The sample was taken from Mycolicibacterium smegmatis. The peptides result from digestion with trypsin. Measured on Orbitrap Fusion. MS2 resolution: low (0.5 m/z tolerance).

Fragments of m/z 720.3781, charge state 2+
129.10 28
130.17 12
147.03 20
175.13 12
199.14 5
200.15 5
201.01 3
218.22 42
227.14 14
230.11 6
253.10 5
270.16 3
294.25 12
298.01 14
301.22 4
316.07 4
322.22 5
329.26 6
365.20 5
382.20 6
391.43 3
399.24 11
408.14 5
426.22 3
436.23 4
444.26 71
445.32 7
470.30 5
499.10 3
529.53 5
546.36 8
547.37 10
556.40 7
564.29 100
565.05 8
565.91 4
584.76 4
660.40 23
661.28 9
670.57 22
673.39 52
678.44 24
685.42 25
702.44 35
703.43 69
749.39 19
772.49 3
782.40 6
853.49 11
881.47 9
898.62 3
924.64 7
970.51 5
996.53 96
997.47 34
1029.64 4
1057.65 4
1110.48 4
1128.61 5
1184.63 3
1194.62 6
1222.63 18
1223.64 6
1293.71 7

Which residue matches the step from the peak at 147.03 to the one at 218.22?
The difference is 71.19, which corresponds to alanine (A), residue mass 71.04.

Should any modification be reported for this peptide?
No modifications to list.

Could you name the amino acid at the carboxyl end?
It is lysine (K).

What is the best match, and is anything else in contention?
IREAPTGGVDPEAK, probability 99%

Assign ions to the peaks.
147.03 y1; 218.22 y2; 444.26 y4; 772.49 y8; 970.51 y10; 270.16 b2; 399.24 b3; 470.30 b4; 782.40 b8; 881.47 b9; 996.53 b10; 547.37 b11++; 1222.63 b12; 1293.71 b13; 129.10 y1-H2O; 329.26 y3-H2O; 426.22 y4-H2O; 253.10 b2-NH3; 382.20 b3-NH3; 853.49 a9; 1194.62 a12; 445.32 y4 isotope; 997.47 b10 isotope; 1223.64 b12 isotope